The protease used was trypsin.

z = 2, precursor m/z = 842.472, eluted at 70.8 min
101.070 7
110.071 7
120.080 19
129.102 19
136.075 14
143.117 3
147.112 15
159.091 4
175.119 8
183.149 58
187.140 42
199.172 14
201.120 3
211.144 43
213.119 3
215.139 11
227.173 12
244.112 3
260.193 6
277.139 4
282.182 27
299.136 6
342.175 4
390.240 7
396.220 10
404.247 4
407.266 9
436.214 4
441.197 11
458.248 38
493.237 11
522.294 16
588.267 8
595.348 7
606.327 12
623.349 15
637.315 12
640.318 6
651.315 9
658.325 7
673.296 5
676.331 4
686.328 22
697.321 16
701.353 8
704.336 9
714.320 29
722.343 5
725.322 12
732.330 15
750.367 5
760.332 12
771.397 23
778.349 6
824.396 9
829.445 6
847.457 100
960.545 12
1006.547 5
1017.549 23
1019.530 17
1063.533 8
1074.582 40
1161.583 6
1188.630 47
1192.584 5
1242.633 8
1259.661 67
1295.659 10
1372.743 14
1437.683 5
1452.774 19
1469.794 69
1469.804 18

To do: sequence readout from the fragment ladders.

With a charge of 2+, the precursor at m/z 842.472 amounts to 1682.929 Da as a neutral molecule.

y ladder from the C-terminus, baseline water + proton = 19.018:
y1 147.112: +128.094 = K
y2 260.193: +113.081 = L/I
y3 407.266: +147.073 = F
y4 522.294: +115.028 = D
y5 637.315: +115.021 = D
y7 847.457: +210.142 = a gap consistent with L/I + P
y8 960.545: +113.088 = L/I
y9 1017.549: +57.004 = G
y10 1074.582: +57.033 = G
y11 1188.630: +114.048 = N
y12 1259.661: +71.031 = A
y13 1372.743: +113.082 = L/I
y14 1469.804: +97.061 = P
How far from the last y ion to MH+? 214.13 = a gap consistent with L/I + T

Combined: {214.13}PLANGGL{210.142}DDFLK. These steps give only the mass of each gap. Any L could be I.

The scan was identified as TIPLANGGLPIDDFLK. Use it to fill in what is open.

TI weighs 214.132, for the gap of 214.13.
PI weighs 210.137, for the gap of 210.142.
Total: 1682.924 Da calculated, 1682.929 Da from the precursor.

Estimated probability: 99%
Peak identities:
imm. F	120.080
y1-H2O	129.102
y1	147.112
IP-CO internal	183.149
a2	187.140
IP internal	211.144
b2	215.139
y2	260.193
PLA internal	282.182
NGGL internal	342.175
y3-NH3	390.240
y3	407.266
PIDD internal	441.197
y4	522.294
PIDDF internal	588.267
y5	637.315
PIDDFL internal	701.353
y7-H2O	829.445
y7	847.457
y8	960.545
y9	1017.549
y10	1074.582
y11	1188.630
y12-NH3	1242.633
y12	1259.661
y13	1372.743
y14-NH3	1452.774
y14	1469.804